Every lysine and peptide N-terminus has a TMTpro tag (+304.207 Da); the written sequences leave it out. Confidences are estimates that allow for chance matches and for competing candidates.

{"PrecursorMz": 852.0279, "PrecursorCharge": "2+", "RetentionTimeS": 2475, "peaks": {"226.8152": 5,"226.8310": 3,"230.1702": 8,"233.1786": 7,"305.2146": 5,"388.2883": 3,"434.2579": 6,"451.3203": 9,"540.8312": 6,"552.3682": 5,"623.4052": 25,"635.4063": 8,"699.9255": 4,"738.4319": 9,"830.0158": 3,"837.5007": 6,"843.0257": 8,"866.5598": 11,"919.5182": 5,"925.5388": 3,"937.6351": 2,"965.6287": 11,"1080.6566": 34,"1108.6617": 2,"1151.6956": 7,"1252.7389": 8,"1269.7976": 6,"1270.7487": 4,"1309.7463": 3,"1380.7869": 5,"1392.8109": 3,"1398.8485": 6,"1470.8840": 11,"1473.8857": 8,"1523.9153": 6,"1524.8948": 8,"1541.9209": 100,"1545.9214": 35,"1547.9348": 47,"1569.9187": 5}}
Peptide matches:
* EKVDATK | firm, 99%
Calculated monoisotopic mass: 1702.0447 Da | Error: -2.0 ppm | Explained intensity: 37% | Backbone bonds with an ion: 6 of 6 | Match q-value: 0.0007 | Measured neutral mass: 1702.041 Da | Residues whose order the peaks leave open: none
Matched peaks:
305.2146	cleaved tag
434.2579	b1
451.3203	y1
540.8312	b4++
552.3682	y2
623.4052	y3
635.4063	y6++
738.4319	y4
837.5007	y5
843.0257	precursor-H2O++
866.5598	b2
937.6351	a3
965.6287	b3
1080.6566	b4
1151.6956	b5
1252.7389	b6
1269.7976	y6

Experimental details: Protein digestion was performed with trypsin. Source instrument: Orbitrap Fusion Lumos.